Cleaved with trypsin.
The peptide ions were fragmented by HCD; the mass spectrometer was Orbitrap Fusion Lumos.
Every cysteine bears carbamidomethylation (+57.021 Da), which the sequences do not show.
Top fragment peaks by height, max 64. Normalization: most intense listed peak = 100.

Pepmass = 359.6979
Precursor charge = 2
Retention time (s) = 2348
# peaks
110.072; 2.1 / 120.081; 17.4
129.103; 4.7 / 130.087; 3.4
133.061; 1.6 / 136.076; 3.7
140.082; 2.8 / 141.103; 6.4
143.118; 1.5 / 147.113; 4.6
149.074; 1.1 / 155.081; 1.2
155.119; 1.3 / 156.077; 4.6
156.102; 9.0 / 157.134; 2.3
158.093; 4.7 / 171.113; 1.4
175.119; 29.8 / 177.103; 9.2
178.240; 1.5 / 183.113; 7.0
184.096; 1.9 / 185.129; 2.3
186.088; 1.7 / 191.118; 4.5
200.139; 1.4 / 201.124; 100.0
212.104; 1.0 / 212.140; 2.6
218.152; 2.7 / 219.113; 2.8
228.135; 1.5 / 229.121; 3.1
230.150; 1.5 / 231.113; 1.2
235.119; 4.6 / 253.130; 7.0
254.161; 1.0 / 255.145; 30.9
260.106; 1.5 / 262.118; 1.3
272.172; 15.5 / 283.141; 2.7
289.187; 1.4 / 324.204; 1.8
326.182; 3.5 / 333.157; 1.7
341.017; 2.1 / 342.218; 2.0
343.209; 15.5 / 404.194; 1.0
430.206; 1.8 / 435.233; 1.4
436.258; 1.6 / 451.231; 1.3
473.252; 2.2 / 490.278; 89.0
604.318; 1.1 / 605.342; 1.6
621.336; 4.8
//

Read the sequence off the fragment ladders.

Charge 2+ and m/z 359.6979 put the neutral mass of the precursor at 717.381 Da.

y fragments, read from the C-terminus, starting with one water and one proton (19.018):
y1 147.113: +128.095 = K
y2 218.152: +71.039 = A
y3 289.187: +71.035 = A
y4 436.258: +147.071 = F
y6 621.336: +185.078 = a gap that could be A + N, or G + Q
Gap between the last y ion and the whole peptide (MH+): 97.05 = P

With a proton (1.007) as the starting point, the b ladder from the N-terminus reads:
b2 155.081: +154.074 = a gap that could be G + P
b3 283.141: +128.060 = Q
b4 430.206: +147.065 = F
Step from the final b ion to the whole peptide (MH+ - H2O): 270.17 = an unresolved gap

Between the cleavages of b 155.081 and y 621.336, by the precursor mass: 57.02 = G

Spectrum assigned to PGQFAAK (calc. 717.381 Da).

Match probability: 98%
Assignments: {"120.081": "immonium F", "129.103": "y1-H2O", "130.087": "y1-NH3", "147.113": "y1", "155.081": "b2", "200.139": "y2-H2O", "201.124": "y2-NH3", "218.152": "y2", "255.145": "a3", "283.141": "b3", "289.187": "y3", "333.157": "internal-GQF", "404.194": "internal-GQFA", "430.206": "b4", "436.258": "y4", "604.318": "y6-NH3", "621.336": "y6"}